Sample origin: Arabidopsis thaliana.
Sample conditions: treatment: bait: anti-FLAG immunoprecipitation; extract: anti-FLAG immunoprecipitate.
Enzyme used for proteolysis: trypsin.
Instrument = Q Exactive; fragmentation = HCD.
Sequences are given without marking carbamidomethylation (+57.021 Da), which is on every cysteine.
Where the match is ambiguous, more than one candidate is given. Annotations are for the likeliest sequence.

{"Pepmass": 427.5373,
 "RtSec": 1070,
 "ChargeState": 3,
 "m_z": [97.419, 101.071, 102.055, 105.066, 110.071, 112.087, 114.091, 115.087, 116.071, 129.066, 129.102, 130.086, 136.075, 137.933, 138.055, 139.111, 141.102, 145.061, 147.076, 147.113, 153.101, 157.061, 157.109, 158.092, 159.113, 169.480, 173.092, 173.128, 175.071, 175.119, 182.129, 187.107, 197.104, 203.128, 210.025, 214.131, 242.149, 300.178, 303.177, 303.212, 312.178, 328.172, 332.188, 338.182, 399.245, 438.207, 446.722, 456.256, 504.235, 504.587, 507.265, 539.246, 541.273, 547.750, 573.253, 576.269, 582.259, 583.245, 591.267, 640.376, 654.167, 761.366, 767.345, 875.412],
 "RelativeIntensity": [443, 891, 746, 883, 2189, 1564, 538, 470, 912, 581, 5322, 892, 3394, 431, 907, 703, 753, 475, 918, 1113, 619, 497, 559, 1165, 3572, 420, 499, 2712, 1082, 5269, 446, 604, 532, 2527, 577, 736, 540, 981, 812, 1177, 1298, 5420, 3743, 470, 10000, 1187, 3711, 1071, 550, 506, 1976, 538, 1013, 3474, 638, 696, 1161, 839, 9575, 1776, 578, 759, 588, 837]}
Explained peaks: y1 175.119, y2 303.177, y4 507.265, y5++ 332.188, y7++ 446.722, y8++ 504.235, y9++ 547.750, y10++ 591.267, b2 187.107, y1-H2O 157.109, y1-NH3 158.092, y6-NH3 761.366, y7-NH3 875.412, y7-NH3++ 438.207, y10-H2O++ 582.259, a2 159.113, imm(Q) 101.071, imm(R-NH3) 112.087
Peptide call: VSSDNDRGFQR
Confidence: 99%
Chemical formula: C51H81N19O20; Monoisotopic mass: 1279.5905 Da; Intensity explained: 41%; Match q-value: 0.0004; Order taken from the database: N5-D6, G8-F9